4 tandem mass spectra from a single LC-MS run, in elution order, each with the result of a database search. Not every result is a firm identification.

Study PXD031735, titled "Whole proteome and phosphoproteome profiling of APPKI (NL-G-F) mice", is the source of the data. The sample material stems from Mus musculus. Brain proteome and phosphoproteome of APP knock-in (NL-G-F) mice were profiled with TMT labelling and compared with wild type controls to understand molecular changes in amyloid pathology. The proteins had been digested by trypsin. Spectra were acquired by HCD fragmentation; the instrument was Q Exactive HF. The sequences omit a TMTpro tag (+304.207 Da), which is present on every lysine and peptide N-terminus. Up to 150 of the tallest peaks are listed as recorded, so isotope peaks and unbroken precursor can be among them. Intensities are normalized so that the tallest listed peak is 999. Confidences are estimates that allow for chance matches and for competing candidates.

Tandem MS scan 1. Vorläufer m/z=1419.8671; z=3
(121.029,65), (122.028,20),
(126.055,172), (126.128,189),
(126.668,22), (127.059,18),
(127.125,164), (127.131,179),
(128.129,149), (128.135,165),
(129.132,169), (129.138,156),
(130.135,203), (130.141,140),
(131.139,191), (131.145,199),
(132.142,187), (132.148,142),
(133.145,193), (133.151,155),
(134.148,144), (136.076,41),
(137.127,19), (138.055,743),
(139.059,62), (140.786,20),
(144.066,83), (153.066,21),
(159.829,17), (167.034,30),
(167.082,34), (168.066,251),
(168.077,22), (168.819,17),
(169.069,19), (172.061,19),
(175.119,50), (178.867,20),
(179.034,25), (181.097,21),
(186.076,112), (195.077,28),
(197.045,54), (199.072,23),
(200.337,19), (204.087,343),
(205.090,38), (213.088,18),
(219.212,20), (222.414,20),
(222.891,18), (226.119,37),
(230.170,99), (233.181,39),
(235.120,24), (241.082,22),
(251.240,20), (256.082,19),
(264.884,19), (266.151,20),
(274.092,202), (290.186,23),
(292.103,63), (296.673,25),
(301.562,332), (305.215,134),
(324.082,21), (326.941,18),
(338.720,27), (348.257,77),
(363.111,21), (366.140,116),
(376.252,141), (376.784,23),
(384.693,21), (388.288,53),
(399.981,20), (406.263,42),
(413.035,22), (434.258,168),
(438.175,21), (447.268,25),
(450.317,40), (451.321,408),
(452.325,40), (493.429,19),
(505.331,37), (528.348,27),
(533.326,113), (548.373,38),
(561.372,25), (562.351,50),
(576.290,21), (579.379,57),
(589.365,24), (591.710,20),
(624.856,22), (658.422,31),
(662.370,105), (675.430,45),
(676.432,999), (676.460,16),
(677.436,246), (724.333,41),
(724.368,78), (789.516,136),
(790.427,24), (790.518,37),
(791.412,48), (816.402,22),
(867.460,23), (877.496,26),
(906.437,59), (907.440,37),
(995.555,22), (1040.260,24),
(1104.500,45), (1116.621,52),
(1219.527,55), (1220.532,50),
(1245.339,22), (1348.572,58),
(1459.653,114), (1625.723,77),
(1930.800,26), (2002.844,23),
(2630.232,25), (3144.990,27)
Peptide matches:
- EVEEDS(ph)EDEEM(ox)S(ph)EDEDDS(ph)S(ph)GEEEVVIPQK	0.85
Elemental formula: C147[13C]14H255N33[15N]4O86P4S | Protein's organism: Mus musculus | Residues the ladder does not order: S6-V25
Ions assigned:
126.128,reporter ion
127.125,reporter ion
127.131,reporter ion
128.129,reporter ion
128.135,reporter ion
129.132,reporter ion
129.138,reporter ion
130.135,reporter ion
130.141,reporter ion
131.139,reporter ion
131.145,reporter ion
132.142,reporter ion
132.148,reporter ion
133.145,reporter ion
133.151,reporter ion
134.148,reporter ion
305.215,cleaved tag
338.720,y3++
406.263,a1
434.258,b1
451.321,y1
452.325,y1 isotope
505.331,a2
533.326,b2
561.372,y2-H2O
562.351,y2-NH3
579.379,y2
658.422,y3-H2O
662.370,b3
676.432,y3
677.436,y3 isotope
789.516,y4
790.518,y4 isotope
791.412,b4
906.437,b5
907.440,b5 isotope
1104.500,b7-H3PO4
1219.527,b8-H3PO4
1220.532,b8-H3PO4 isotope
1348.572,b9-H3PO4

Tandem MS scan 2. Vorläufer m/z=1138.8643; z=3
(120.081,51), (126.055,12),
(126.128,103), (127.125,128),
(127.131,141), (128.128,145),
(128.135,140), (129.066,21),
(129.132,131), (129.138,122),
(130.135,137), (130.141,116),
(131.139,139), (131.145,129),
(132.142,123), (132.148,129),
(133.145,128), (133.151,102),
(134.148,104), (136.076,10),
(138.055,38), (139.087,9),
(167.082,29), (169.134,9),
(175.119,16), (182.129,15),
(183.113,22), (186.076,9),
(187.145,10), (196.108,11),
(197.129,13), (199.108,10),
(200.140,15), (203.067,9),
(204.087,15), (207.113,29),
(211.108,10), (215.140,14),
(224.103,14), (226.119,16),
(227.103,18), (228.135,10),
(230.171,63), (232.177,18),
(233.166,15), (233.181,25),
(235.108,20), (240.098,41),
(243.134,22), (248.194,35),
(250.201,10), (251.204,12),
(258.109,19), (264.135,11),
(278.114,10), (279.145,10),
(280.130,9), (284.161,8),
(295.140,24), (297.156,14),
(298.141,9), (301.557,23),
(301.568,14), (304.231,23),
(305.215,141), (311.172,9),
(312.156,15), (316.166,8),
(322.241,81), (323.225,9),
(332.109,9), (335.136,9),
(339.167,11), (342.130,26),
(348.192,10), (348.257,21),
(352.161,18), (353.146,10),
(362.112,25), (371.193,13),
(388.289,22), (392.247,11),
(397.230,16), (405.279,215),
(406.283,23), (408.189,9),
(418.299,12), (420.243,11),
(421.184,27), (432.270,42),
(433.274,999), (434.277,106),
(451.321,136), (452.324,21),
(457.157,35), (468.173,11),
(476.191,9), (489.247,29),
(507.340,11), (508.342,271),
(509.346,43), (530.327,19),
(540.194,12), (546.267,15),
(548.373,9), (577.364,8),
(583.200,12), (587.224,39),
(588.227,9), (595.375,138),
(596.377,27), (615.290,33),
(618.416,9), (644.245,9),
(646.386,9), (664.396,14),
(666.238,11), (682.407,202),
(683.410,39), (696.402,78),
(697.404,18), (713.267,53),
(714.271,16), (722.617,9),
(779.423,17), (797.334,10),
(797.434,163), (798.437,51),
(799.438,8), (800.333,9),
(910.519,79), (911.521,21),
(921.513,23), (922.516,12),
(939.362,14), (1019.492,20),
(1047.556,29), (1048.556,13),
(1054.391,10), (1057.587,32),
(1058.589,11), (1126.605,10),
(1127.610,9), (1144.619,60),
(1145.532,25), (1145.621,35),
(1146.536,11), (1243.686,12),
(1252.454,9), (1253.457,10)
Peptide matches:
- QPPS(ph)PQGS(ph)PEDDTLEQVSFLDSSGK as its M+1 isotope	0.90
- QPPS(ph)PQGSPEDDT(ph)LEQVSFLDSSGK as its M+1 isotope	0.10
Elemental formula: C128[13C]14H225N31[15N]4O57P2 | Protein's organism: Mus musculus | Residues the ladder does not order: P3-Q6, G7-Q16
Ions assigned under the best match:
120.081,imm F
126.128,reporter ion
127.125,reporter ion
127.131,reporter ion
128.128,reporter ion
128.135,reporter ion
129.132,reporter ion
129.138,reporter ion
130.135,reporter ion
130.141,reporter ion
131.139,reporter ion
131.145,reporter ion
132.142,reporter ion
132.148,reporter ion
133.145,reporter ion
133.151,reporter ion
134.148,reporter ion
187.145,int(TL-CO)
197.129,int(TL-H2O)
199.108,int(PE-CO)
200.140,int(QV-CO)
203.067,int(DS)
207.113,int(SF-CO)
215.140,int(TL)
226.119,int(PQ)
227.103,int(PE)
228.135,int(QV)
235.108,int(SF)
240.098,int(EQ-H2O)
243.134,int(LE)
258.109,int(EQ)
305.215,cleaved tag
332.109,int(DDT)
342.130,int(PED)
348.192,int(SFL)
362.112,int(PPS(ph))
371.193,int(LEQ)
405.279,a1
406.283,a1 isotope
433.274,b1
434.277,b1 isotope
451.321,y1
452.324,y1 isotope
457.157,int(PEDD)
508.342,y2
509.346,y2 isotope
530.327,b2
577.364,y3-H2O
587.224,int(PPS(ph)PQ)
588.227,int(PPS(ph)PQ) isotope
595.375,y3
596.377,y3 isotope
644.245,int(PPS(ph)PQG)
664.396,y4-H2O
682.407,y4
683.410,y4 isotope
696.402,b4-H3PO4
697.404,b4-H3PO4 isotope
779.423,y5-H2O
797.434,y5
798.437,y5 isotope
799.438,y5 2nd isotope
910.519,y6
911.521,y6 isotope
921.513,b6-H3PO4
922.516,b6-H3PO4 isotope
1019.492,b6
1057.587,y7
1058.589,y7 isotope
1126.605,y8-H2O
1127.610,y8-H2O isotope
1144.619,y8
1145.532,b8-H3PO4
1145.621,y8 isotope
1146.536,b8-H3PO4 isotope
1243.686,y9

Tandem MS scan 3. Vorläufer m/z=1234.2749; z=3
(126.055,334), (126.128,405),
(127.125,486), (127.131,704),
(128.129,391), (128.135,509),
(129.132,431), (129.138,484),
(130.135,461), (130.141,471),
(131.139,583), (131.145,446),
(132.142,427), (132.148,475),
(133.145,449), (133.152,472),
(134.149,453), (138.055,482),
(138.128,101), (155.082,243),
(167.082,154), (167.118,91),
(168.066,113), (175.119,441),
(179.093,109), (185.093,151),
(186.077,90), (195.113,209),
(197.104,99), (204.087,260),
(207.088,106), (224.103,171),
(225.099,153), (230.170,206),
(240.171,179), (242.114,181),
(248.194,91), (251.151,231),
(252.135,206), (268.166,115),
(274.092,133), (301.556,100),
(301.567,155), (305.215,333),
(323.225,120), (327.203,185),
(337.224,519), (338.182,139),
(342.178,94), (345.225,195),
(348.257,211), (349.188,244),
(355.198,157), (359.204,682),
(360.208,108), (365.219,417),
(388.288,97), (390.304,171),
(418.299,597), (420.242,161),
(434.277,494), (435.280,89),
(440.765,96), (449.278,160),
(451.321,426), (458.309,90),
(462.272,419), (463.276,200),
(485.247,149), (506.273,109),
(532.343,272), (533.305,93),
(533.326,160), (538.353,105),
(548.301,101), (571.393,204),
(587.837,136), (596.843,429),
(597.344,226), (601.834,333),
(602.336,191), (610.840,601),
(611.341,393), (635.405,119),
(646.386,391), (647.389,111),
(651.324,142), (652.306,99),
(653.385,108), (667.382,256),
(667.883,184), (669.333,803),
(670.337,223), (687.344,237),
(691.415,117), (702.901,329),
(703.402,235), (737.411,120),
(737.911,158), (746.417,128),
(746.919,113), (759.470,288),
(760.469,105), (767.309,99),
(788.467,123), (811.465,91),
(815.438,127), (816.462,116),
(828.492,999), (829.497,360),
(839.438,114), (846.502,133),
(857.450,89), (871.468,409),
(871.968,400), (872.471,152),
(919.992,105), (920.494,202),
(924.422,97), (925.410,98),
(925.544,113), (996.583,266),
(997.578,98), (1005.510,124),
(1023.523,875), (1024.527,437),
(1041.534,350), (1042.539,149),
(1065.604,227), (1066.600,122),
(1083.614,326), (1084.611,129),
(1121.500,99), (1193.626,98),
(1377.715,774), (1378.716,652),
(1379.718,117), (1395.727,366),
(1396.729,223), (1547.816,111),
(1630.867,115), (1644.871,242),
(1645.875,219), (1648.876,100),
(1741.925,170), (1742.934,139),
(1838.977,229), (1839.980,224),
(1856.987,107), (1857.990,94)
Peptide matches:
- LNNLSPAS(ph)HLASSSPPPGLPSGLPSGLPSGS(ph)PSR as its M+1 isotope	0.95
Elemental formula: C148[13C]7H254N42[15N]2O56P2 | Protein's organism: Mus musculus | Residues the ladder does not order: P6-L23, P24-L27, P28-S31, P32-S33
Ions assigned:
126.128,reporter ion
127.125,reporter ion
127.131,reporter ion
128.129,reporter ion
128.135,reporter ion
129.132,reporter ion
129.138,reporter ion
130.135,reporter ion
130.141,reporter ion
131.139,reporter ion
131.145,reporter ion
132.142,reporter ion
132.148,reporter ion
133.145,reporter ion
133.152,reporter ion
134.149,reporter ion
155.082,int(PG)
167.082,int(SP-H2O)
167.118,int(PP-CO)
175.119,y1
185.093,int(SP)
195.113,int(PP)
224.103,int(PSG-H2O)
242.114,int(PSG)
251.151,int(HL)
252.135,int(PPG)
268.166,int(PGL)
305.215,cleaved tag
342.178,y3-NH3
349.188,int(PPPG)
355.198,int(GLPS)
359.204,y3
360.208,y3 isotope
365.219,int(PPGL)
390.304,a1
418.299,b1
462.272,int(PPPGL)
463.276,int(PPPGL) isotope
485.247,y5-H3PO4
532.343,b2
610.840,b9-H3PO4++
611.341,b9-H3PO4++ isotope
646.386,b3
647.389,b3 isotope
667.382,b10-H3PO4++
667.883,b10-H3PO4++ isotope
669.333,y7-H3PO4
670.337,y7-H3PO4 isotope
702.901,b11-H3PO4++
703.402,b11-H3PO4++ isotope
746.417,b12-H3PO4++
746.919,b12-H3PO4++ isotope
759.470,b4
760.469,b4 isotope
767.309,y7
828.492,b5-H2O
829.497,b5-H2O isotope
839.438,y9-H3PO4
846.502,b5
871.468,y19-H3PO4++
871.968,y19-H3PO4++ isotope
872.471,y19-H3PO4++ 2nd isotope
919.992,y20-H3PO4++
920.494,y20-H3PO4++ isotope
925.544,b6-H2O
996.583,b7-H2O
997.578,b7-H2O isotope
1023.523,y11-H3PO4
1024.527,y11-H3PO4 isotope
1083.614,b8-H3PO4
1084.611,b8-H3PO4 isotope
1121.500,y11
1193.626,y13-H3PO4
1377.715,y15-H3PO4
1378.716,y15-H3PO4 isotope
1379.718,y15-H3PO4 2nd isotope
1547.816,y17-H3PO4
1644.871,y18-H3PO4
1645.875,y18-H3PO4 isotope
1741.925,y19-H3PO4
1742.934,y19-H3PO4 isotope
1838.977,y20-H3PO4
1839.980,y20-H3PO4 isotope

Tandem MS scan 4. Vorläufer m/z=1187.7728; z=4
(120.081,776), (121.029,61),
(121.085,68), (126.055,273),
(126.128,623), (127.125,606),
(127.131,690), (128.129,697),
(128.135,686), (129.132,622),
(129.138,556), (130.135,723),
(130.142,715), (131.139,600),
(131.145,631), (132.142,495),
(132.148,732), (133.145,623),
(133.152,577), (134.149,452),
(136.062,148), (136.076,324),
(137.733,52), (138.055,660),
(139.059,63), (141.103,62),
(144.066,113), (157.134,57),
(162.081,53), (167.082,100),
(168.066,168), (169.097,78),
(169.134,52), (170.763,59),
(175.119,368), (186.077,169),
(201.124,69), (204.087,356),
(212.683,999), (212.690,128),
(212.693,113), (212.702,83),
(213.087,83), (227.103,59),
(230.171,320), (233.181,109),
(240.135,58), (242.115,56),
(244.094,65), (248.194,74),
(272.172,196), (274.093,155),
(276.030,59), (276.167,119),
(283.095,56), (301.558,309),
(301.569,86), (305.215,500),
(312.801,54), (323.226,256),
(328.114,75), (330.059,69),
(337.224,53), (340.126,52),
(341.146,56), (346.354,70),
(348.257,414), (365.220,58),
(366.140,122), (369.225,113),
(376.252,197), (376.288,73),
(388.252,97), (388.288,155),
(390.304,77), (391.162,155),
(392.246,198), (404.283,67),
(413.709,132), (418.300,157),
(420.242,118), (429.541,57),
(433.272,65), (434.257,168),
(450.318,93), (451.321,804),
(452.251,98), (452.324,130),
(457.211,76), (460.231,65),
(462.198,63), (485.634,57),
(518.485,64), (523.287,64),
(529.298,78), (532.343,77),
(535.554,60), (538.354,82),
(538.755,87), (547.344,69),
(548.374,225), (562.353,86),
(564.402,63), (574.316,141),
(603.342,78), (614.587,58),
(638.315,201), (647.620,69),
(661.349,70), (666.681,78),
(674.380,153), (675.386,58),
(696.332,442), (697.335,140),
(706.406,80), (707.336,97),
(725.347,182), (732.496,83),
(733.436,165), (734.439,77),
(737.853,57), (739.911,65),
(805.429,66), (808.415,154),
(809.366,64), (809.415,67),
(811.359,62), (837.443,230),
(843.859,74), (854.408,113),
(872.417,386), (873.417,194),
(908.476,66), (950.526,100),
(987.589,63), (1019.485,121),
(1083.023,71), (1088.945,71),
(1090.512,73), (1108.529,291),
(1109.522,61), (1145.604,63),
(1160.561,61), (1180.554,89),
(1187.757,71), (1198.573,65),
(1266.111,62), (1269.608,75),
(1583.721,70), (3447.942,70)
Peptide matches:
- M(ox)ADSFFGADAILES(ph)PDDFSQHDQDKS(ph)PLSDSGFETR as its M+1 isotope	0.50
- M(ox)ADSFFGADAILESPDDFS(ph)QHDQDKS(ph)PLSDSGFETR as its M+1 isotope	0.15
- M(ox)ADSFFGADAILES(ph)PDDFSQ(deam)HDQDKS(ph)PLSDSGFETR	0.10
- M(ox)ADSFFGADAILES(ph)PDDFSQHDQ(deam)DKS(ph)PLSDSGFETR	0.10
Protein's organism: Mus musculus
Ions assigned under the best match:
120.081,imm F
121.085,imm F isotope
126.128,reporter ion
127.125,reporter ion
127.131,reporter ion
128.129,reporter ion
128.135,reporter ion
129.132,reporter ion
129.138,reporter ion
130.135,reporter ion
130.142,reporter ion
131.139,reporter ion
131.145,reporter ion
132.142,reporter ion
132.148,reporter ion
133.145,reporter ion
133.152,reporter ion
134.149,reporter ion
175.119,y1
244.094,int(GAD)
276.167,y2
305.215,cleaved tag
328.114,int(PDD)
391.162,int(FGAD)
452.251,b1
523.287,b2
574.316,b3-CH4SO
638.315,b3
661.349,b4-CH4SO
696.332,y6
697.335,y6 isotope
707.336,b4-H2O
725.347,b4
805.429,y12-H3PO4++
808.415,b5-CH4SO
809.415,b5-CH4SO isotope
811.359,y7
872.417,b5
873.417,b5 isotope
1019.485,b6
1090.512,y10-H2O
1108.529,y10
1160.561,y18-H3PO4++
1198.573,b9-CH4SO
1269.608,b10-CH4SO